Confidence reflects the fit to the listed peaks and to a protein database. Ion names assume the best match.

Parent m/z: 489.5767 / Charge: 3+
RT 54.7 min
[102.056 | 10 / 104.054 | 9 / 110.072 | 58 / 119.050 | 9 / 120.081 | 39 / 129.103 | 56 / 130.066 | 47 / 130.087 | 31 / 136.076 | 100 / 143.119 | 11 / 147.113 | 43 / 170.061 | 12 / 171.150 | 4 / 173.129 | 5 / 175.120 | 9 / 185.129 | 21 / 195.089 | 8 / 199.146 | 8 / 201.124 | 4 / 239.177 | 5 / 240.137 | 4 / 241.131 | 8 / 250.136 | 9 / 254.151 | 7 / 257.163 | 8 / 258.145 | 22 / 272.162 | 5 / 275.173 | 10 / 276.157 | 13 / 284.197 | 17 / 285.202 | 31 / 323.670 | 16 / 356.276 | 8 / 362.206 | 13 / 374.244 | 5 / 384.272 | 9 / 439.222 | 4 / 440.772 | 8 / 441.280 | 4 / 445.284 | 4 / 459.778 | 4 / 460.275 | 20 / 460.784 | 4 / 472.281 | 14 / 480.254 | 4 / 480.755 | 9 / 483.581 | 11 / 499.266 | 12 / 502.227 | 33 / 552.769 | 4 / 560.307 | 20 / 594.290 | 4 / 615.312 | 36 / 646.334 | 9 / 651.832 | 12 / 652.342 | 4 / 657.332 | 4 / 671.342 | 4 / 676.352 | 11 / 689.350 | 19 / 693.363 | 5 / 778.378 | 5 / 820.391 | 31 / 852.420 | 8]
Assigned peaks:
mz,ion
147.113,y1
275.173,y2
374.244,y3
445.284,y4
560.307,y5
689.350,y6
852.420,y7
502.227,b4
615.312,b5
778.378,b6
129.103,y1-H2O
130.087,y1-NH3
257.163,y2-H2O
258.145,y2-NH3
671.342,y6-H2O
241.131,b2-NH3
483.581,p-H2O^3
102.056,imm. E
136.076,imm. Y
Peptide: TRDELYEDAVQK (high, 99%)
Modifications: none
Chemical formula: C62H99N17O24
Matched intensity: 44%
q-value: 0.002
Source protein: Peroxisomal acyl-coenzyme A oxidase 2 (Acox2, Q9QXD1)
Residues: 72-83
Taxon: Mus musculus
Neutral mass: 1465.708 Da
Peptide ends: one end was not made by the enzyme

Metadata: Source organism: Mus musculus. The sample: material: primary hepatocytes; genotype: liver-specific Cluh knockout. Proteins were subjected to digestion with trypsin. Which instrument and fragmentation? Q Exactive and HCD.